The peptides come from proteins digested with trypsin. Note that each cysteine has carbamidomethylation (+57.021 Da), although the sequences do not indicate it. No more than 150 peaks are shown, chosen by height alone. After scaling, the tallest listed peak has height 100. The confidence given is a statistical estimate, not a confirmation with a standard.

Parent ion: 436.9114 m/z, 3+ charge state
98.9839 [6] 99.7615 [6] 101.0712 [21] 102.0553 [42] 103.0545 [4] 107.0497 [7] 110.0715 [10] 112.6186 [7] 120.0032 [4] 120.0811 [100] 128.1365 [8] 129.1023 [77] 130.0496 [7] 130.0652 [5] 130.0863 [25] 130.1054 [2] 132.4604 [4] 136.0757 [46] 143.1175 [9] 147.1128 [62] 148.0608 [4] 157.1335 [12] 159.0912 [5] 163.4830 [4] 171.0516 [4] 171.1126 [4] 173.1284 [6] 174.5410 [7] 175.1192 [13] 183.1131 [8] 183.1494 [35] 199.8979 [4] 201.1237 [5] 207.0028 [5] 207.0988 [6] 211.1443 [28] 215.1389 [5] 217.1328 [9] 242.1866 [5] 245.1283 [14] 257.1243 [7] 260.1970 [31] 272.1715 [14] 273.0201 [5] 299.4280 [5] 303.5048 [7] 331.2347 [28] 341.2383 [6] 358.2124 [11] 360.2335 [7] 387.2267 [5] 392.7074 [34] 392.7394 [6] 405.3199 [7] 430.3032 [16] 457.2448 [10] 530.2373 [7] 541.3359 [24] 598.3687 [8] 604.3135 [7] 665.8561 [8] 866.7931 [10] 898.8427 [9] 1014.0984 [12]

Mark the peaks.
147.1128 → y1 +K
260.1970 → y2 +L
331.2347 → y3 +A
430.3032 → y4 +V
245.1283 → b2 +FP
358.2124 → b3 +I
129.1023 → y1-18
130.0863 → y1-17
242.1866 → y2-18
541.3359 → y5-17
604.3135 → b5-18
217.1328 → a2
143.1175 → internal-VA-28
171.1126 → internal-VA
183.1494 → internal-PI-28
211.1443 → internal-PI
101.0712 → imm. Q
102.0553 → imm. E
120.0811 → imm. F
136.0757 → imm. Y

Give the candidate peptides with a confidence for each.
FPIYTEQVALK (secure, 99%)

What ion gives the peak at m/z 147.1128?
At m/z 147.1128 the ion is y1, which denotes the last residue (K), charge 1+.

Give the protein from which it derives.
Paramyosin (A0A3Q0KIP4), residues 125 to 135; the same sequence is also encoded elsewhere (other genes: 2).